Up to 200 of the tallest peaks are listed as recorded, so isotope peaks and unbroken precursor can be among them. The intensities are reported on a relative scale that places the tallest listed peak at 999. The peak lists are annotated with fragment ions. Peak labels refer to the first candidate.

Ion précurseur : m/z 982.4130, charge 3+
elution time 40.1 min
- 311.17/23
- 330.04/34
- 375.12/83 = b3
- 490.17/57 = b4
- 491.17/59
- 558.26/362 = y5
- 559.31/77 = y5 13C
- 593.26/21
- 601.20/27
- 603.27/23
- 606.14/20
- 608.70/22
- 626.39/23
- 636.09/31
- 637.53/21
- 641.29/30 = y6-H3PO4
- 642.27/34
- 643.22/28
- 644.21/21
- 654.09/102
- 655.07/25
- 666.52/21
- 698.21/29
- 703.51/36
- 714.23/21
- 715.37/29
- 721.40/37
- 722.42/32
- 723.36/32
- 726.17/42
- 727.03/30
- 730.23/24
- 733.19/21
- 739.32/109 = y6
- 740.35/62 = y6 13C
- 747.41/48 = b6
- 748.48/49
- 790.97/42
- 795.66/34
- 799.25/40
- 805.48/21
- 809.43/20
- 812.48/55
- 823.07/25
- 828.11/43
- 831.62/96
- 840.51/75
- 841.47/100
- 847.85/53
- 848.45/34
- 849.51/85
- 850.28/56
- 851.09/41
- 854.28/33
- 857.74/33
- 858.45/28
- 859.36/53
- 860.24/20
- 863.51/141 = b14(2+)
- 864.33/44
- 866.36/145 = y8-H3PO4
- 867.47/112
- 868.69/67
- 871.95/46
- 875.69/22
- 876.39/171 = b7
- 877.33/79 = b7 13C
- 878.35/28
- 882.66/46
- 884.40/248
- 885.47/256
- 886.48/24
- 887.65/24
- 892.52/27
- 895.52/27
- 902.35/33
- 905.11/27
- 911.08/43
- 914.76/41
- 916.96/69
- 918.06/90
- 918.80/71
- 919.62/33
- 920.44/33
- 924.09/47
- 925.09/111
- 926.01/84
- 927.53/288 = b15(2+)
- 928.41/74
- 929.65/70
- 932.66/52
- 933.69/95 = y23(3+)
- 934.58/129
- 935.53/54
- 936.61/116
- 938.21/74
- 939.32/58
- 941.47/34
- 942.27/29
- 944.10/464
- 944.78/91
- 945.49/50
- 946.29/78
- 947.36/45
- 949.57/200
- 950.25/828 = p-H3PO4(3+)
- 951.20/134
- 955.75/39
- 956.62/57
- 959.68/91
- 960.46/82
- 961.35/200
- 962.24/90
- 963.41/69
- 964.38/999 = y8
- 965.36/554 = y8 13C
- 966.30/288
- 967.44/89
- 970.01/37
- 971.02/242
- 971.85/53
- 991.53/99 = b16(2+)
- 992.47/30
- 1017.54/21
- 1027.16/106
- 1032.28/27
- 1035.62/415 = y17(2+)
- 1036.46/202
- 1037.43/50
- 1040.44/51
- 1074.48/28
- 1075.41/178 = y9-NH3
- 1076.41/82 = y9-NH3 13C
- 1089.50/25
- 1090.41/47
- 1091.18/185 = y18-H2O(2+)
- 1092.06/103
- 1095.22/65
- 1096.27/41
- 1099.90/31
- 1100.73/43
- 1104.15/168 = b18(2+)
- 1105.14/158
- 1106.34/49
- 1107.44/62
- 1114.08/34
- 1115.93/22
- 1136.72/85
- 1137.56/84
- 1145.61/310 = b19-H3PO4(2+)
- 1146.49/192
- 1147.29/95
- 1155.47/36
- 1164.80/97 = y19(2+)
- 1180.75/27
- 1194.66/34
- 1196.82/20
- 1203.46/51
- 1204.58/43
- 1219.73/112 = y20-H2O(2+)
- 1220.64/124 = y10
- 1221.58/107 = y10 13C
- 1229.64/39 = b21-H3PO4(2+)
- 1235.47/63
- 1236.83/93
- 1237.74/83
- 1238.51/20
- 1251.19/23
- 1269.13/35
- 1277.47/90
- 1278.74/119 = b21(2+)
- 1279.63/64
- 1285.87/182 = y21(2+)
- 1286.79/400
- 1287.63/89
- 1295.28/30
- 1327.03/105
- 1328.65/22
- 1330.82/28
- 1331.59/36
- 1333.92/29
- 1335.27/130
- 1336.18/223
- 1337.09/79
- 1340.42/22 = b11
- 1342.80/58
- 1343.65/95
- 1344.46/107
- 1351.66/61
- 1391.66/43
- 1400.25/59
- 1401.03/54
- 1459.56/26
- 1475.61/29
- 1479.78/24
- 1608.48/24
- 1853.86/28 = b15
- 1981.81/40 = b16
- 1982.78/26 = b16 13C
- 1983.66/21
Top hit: M(ox)QVDQEEPHTEEQQQQPQT(ph)PAENK [0.99]
Modifications: oxidation on M1 and phosphorylation on T19; Calculated monoisotopic mass: 2944.2182 Da; Precursor mass error: -0.4 ppm; Backbone bonds with an ion: 13 of 23; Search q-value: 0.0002; Taxon: Mus musculus; Precursor neutral mass: 2944.217 Da

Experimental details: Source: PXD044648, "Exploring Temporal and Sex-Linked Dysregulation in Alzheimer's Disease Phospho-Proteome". The sample under study is from Mus musculus. The protease used was trypsin. MS instrument: LTQ Orbitrap Elite | fragmentation: CID. Low-resolution MS/MS; allow 0.5 m/z on fragment masses.